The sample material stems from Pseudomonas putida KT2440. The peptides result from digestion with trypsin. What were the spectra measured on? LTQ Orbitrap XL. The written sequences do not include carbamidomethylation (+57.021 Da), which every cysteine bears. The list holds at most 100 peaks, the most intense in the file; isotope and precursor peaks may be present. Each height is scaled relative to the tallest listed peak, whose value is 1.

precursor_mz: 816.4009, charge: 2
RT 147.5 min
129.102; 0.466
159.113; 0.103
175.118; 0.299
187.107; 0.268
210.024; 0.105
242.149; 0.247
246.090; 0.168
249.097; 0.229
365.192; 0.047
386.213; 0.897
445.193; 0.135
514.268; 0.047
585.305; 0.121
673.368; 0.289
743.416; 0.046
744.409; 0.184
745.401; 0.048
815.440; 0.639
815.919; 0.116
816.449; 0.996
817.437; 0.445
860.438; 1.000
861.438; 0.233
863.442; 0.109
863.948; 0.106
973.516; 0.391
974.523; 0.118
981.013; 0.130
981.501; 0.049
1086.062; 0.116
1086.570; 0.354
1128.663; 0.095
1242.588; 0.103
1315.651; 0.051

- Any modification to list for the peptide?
  None to report.

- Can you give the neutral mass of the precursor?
  1630.787 Da = 2 × (m/z − 1.00728).

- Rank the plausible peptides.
  MNANDLIFQAQPGGR
Probability: 99%

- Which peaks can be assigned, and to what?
  y1 175.118
b2 246.090
y4 386.213
y5 514.268
y6 585.305
y8 860.438
y8+i 861.438
y9 973.516
y9+i 974.523
y12 1315.651

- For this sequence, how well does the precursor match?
  The deviation from the calculated m/z of 816.4016 is -0.8 ppm.

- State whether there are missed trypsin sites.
  Count: 0.

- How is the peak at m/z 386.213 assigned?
  That peak, m/z 386.213, is y4: the last 4 residues (PGGR), charge 1+.

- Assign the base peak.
  m/z 860.438 is labelled y8, which refers to the last 8 residues (FQAQPGGR), charge 1+.